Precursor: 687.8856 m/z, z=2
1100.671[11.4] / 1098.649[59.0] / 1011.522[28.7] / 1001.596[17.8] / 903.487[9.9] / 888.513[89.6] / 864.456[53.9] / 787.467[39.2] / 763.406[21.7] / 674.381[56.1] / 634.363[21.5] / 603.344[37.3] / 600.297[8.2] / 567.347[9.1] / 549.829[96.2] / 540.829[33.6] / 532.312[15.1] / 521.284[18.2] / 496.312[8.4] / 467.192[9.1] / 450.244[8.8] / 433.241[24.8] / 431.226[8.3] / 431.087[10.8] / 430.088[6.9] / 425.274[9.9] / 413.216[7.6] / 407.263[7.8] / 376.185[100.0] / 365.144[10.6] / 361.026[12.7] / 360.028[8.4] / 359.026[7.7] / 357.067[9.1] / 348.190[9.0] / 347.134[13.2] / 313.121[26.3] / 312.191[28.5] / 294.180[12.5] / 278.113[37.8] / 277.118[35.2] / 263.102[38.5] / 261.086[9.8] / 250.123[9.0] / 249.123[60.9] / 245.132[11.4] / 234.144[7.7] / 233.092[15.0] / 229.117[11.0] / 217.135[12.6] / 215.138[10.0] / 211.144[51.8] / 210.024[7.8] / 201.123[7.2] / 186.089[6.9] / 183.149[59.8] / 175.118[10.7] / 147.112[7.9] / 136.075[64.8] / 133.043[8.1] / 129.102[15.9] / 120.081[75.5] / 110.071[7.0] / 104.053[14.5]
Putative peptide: FEPLTLAAVGAASK
How sure: almost certain
Calculated monoisotopic mass: 1373.7555 Da; Bond coverage: 10 of 13; Protein match: Talin-1 (TLN1, Q9Y490); Specificity: one end was not made by the enzyme
Fragment annotation: y12^2+ 549.829; y10 888.513; immonium F 120.081; a2 249.123; int(PL-CO) 183.149; y12 1098.649; y8 674.381; int(PL) 211.144; y9 787.467; y7 603.344; b2 277.118; y12-H2O^2+ 540.829; int(PLT) 312.191; y5 433.241; y11 1001.596; y1-H2O 129.102; y6 532.312; int(PLT-H2O) 294.180; int(LT) 215.138; int(PLTL) 425.274; int(PLTLAA) 567.347; int(PLTLA) 496.312; y1 147.112; y2 234.144

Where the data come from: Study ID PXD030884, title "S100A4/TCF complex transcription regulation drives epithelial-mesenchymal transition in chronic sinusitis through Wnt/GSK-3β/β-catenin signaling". Sampled organism(s): Homo sapiens. Sample details: material: nasal mucosa tissue; clinical group: chronic rhinosinusitis. Proteins were proteolysed with trypsin. Fragmentation by HCD; spectra measured on Q Exactive HF.